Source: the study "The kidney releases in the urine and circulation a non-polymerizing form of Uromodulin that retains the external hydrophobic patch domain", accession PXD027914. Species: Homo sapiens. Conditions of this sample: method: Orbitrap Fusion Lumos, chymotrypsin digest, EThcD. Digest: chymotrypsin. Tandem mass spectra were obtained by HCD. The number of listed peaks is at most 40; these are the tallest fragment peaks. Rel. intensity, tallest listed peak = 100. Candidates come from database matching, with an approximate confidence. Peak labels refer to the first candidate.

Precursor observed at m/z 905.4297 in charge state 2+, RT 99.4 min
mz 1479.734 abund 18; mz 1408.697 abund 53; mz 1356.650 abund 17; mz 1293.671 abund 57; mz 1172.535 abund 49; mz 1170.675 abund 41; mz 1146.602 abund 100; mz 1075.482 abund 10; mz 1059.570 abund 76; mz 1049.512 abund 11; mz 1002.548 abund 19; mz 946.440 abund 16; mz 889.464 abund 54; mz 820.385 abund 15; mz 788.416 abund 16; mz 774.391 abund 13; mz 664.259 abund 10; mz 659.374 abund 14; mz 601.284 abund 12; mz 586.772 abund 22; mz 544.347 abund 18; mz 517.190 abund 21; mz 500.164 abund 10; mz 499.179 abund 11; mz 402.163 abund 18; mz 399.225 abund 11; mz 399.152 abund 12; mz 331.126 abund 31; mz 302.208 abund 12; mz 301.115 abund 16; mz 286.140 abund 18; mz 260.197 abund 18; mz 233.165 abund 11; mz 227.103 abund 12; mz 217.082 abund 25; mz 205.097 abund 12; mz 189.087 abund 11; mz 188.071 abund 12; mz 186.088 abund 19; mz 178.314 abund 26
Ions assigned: [(260.20, "y2"), (544.35, "y5"), (659.37, "y6"), (788.42, "y7"), (889.46, "y8"), (1002.55, "y9"), (1059.57, "y10"), (1146.60, "y11"), (1293.67, "y12"), (1408.70, "y13"), (1479.73, "y14"), (217.08, "b2"), (331.13, "b3"), (402.16, "b4"), (517.19, "b5"), (664.26, "b6"), (499.18, "b5-H2O"), (500.16, "b5-NH3"), (189.09, "a2"), (186.09, "internal NA"), (301.12, "internal NAD")]
Candidates:
- SENADFSGLTEDNGLKL: 0.99
Modifications: none
Intensity explained: 65%
Backbone bonds with an ion: 12 of 16
Neutral mass: 1808.845 Da
Residues whose order the peaks leave open: S1-E2, N13-L15, K16-L17